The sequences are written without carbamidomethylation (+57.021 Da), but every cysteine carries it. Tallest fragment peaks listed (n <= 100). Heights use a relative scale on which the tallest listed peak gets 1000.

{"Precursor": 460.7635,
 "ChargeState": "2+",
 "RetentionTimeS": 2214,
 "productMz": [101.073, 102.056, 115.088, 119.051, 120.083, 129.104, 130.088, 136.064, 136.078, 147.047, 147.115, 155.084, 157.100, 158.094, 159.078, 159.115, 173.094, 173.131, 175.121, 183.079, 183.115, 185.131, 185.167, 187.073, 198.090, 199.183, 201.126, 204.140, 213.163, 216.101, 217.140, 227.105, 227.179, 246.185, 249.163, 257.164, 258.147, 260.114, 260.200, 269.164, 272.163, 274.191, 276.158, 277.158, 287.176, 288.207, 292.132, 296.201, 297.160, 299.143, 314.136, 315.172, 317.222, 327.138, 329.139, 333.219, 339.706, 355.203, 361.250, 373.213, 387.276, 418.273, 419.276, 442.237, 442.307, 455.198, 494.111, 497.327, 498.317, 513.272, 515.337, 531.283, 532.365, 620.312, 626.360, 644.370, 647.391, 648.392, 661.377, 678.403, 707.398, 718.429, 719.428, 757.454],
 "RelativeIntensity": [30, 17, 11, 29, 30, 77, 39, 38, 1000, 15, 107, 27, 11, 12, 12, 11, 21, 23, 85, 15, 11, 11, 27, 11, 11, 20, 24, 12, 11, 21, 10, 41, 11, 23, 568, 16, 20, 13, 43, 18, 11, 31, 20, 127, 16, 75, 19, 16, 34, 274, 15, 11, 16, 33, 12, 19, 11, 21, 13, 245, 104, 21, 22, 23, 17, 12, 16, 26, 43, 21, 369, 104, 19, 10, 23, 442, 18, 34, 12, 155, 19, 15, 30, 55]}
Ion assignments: 102.056: immonium E; 129.104: y1-H2O; 130.088: y1-NH3; 136.078: immonium Y; 147.115: y1; 159.078: AS internal; 185.131: LA internal; 199.183: IL-CO internal; 227.105: PE internal; 227.179: IL internal; 249.163: a2; 258.147: y2-H2O; 272.163: LAS internal; 276.158: y2; 277.158: b2; 314.136: SPE internal; 355.203: y3-H2O; 373.213: y3; 442.237: y4-H2O; 513.272: y5-H2O; 531.283: y5; 626.360: y6-H2O; 644.370: y6; 757.454: y7
Putative peptide: YILASPEK (confident, 99%)
Monoisotopic mass: 919.5015 Da
Error: +11.9 ppm
Explained intensity: 59%

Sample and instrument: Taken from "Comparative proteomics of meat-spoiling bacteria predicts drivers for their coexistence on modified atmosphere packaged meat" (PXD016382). The sample: material: bacterial cells; medium: meat simulation medium; time: exponential growth phase. Proteolysis was carried out with trypsin. Spectra from Q Exactive HF-X, fragmentation method HCD.